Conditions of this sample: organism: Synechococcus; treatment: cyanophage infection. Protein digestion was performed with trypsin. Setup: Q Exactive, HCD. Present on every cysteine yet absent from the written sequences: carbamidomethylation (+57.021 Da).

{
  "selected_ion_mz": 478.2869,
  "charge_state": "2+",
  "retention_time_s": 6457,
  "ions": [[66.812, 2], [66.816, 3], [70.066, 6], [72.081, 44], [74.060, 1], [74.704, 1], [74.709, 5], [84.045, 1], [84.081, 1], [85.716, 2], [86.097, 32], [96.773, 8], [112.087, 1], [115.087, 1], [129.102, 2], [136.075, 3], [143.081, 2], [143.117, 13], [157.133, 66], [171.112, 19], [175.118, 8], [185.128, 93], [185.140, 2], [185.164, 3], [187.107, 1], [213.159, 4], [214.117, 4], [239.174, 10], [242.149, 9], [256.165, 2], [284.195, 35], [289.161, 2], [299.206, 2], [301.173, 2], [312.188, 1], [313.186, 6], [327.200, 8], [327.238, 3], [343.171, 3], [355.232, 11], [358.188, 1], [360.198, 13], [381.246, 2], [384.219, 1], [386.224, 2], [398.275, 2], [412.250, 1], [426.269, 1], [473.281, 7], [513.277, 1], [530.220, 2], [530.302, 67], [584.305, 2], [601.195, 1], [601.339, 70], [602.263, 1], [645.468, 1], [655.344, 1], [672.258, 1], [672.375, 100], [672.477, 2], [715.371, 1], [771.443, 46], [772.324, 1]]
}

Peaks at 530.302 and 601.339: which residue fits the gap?
For a gap of 71.037, the match is alanine (A), with residue mass 71.037.

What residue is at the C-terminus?
Arginine (R)

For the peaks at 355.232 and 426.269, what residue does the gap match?
The interval measures 71.037 and matches alanine (A), residue mass 71.037.

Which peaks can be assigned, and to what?
175.118 [y1], 289.161 [y2], 360.198 [y3], 473.281 [y4], 530.302 [y5], 601.339 [y6], 301.173 [y6^2], 672.375 [y7], 771.443 [y8], 386.224 [y8^2], 185.128 [b2], 284.195 [b3], 355.232 [b4], 426.269 [b5], 343.171 [y3-17], 513.277 [y5-17], 655.344 [y7-17], 157.133 [a2], 327.238 [a4], 398.275 [a5], 115.087 [internal-AA-28], 143.081 [internal-AA], 143.117 [internal-VA-28], 171.112 [internal-VA], 185.164 [internal-LV-28], 213.159 [internal-LV], 242.149 [internal-VAA], 313.186 [internal-AAGL], 72.081 [immonium V], 86.097 [immonium L/I], 112.087 [immonium R-17]

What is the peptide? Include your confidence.
ALVAAGLANR
Chance of being right: 0.99

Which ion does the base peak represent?
The signal at m/z 672.375 corresponds to y7, namely the last 7 residues (AAGLANR), charge 1+.

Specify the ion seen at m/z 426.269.
The identity of the m/z 426.269 peak is b5: the first 5 residues (ALVAA), charge 1+.

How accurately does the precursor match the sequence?
Calc. m/z 478.2878, error -1.9 ppm.

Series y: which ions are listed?
y1, y2, y3, y4, y5, y6, y7 and y8.